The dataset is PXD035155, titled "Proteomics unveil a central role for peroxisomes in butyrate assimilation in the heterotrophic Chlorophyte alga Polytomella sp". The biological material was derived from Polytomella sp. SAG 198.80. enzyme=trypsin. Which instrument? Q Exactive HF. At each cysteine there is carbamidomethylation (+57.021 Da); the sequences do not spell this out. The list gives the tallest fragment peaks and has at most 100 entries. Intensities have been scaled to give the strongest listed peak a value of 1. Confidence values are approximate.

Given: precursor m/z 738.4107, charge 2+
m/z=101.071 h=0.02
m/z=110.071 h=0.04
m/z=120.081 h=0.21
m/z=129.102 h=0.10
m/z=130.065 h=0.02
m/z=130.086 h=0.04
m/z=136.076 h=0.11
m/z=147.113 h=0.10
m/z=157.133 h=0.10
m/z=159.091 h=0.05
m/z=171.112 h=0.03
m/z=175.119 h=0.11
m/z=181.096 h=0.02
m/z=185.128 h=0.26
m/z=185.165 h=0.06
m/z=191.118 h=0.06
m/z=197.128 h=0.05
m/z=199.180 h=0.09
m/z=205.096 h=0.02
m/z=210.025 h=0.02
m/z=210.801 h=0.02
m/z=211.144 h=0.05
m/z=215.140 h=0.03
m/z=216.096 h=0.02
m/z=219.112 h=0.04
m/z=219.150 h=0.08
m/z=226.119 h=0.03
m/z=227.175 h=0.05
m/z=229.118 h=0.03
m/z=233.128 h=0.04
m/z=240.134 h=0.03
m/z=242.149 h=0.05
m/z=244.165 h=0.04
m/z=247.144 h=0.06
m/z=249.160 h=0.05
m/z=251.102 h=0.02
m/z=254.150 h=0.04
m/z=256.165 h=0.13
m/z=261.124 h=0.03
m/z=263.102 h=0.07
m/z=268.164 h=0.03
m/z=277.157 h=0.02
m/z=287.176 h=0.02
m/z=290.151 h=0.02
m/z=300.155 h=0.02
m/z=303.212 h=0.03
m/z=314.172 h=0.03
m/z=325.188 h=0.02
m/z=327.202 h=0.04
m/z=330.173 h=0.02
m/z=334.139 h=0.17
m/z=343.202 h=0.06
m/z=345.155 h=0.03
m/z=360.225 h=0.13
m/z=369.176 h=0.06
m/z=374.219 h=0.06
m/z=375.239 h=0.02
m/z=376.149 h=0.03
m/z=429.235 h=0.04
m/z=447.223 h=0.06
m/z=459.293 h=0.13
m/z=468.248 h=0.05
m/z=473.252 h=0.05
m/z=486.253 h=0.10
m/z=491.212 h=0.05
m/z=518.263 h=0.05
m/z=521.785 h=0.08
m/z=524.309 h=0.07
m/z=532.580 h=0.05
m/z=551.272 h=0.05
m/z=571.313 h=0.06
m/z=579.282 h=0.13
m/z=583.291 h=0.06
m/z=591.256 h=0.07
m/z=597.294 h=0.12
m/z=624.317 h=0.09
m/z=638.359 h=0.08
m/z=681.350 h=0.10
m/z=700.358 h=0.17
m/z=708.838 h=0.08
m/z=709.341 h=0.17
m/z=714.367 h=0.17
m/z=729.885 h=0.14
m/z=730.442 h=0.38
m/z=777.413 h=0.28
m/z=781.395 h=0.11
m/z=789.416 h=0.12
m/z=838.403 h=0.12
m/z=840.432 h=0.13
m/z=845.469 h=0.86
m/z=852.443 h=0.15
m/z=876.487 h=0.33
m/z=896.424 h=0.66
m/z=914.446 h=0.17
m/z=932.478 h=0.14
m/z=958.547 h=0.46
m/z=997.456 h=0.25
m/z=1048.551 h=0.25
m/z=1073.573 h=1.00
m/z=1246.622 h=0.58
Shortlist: {"IAAFDLDGTLVNVK": "secure"}
Modified residues: none
Formula: C67H110N16O21
Intensity explained: 39%
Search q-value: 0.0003
Protein match: Crossover junction endonuclease MUS81-like HHH domain-containing protein (PPAR00522_LOCUS4057, A0A7S0UTQ6)
Residues: 93-106
Annotated peaks: imm F at 120.081, y(1)-H2O at 129.102, y(1)-NH3 at 130.086, y(1) at 147.113, a(2) at 157.133, b(2) at 185.128, b(3) at 256.165, int(AAF) at 290.151, int(LVN) at 327.202, int(AFD) at 334.139, y(3)-NH3 at 343.202, y(3) at 360.225, int(AFDL) at 447.223, y(4) at 459.293, int(FDLD) at 491.212, b(5) at 518.263, parent-NH3(2+) at 729.885, y(7) at 730.442, y(8) at 845.469, y(9) at 958.547, y(10) at 1073.573